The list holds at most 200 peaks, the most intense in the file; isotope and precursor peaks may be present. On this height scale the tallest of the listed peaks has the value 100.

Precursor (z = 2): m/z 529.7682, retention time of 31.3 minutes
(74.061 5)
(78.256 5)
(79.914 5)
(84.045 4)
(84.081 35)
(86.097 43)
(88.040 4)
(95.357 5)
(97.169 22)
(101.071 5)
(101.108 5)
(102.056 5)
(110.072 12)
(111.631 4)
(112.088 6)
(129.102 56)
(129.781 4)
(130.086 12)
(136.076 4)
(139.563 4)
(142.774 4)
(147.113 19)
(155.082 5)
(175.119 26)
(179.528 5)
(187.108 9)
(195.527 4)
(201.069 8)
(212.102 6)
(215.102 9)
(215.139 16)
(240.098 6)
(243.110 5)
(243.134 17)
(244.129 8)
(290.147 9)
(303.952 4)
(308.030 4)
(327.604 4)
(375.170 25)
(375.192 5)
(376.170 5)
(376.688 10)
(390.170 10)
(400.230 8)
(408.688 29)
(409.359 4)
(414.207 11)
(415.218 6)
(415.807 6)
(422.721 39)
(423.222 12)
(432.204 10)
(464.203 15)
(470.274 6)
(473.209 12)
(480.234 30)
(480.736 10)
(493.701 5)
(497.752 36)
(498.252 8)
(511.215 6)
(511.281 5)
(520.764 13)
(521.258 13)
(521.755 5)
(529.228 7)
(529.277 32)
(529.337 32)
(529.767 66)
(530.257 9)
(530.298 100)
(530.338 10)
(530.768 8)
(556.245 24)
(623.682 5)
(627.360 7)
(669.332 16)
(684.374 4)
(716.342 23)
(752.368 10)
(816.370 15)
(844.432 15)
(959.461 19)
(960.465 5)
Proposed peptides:
- VDKNQVC(+125.05)K: very high
Mass error: -0.7 ppm; Explained intensity: 39%; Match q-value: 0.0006; Protein: ABC-type glutathione-S-conjugate transporter (MRP, Q7KTC0); Position in protein: 1199-1206; Species: Drosophila melanogaster; Observed mass: 1057.522 Da
Peak annotations: 84.05 immonium Q-NH3, 84.08 immonium K-NH3, 88.04 immonium D, 101.07 immonium Q, 101.11 immonium K, 129.10 y1-H2O, 130.09 y1-NH3, 147.11 y1, 187.11 a2, 215.10 b2, 375.17 y2, 376.17 y2 iso1, 414.21 y6-NH3²⁺, 422.72 y6²⁺, 423.22 y6²⁺ iso1, 470.27 int KNQV, 480.23 y7²⁺, 480.74 y7²⁺ iso1, 520.76 precursor-H2O²⁺, 521.26 precursor-NH3²⁺, 521.76 precursor-NH3²⁺ iso1, 529.77 precursor²⁺, 684.37 b6, 716.34 y5, 844.43 y6, 959.46 y7, 960.47 y7 iso1
Another precursor seems to contribute: IEM(+15.99)LHEDR [z=2] - 175.12 y1, 243.13 b2, 290.15 y2, 390.17 b3, 556.25 y4, 669.33 y5, 816.37 y6

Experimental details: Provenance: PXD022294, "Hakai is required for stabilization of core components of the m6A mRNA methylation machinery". The sample is from Drosophila melanogaster. Sample details: strain: S2R+; material: cells; genotype: control knockdown (lacZ dsRNA). Protease for the digest: trypsin. These are HCD spectra acquired on Q Exactive Plus.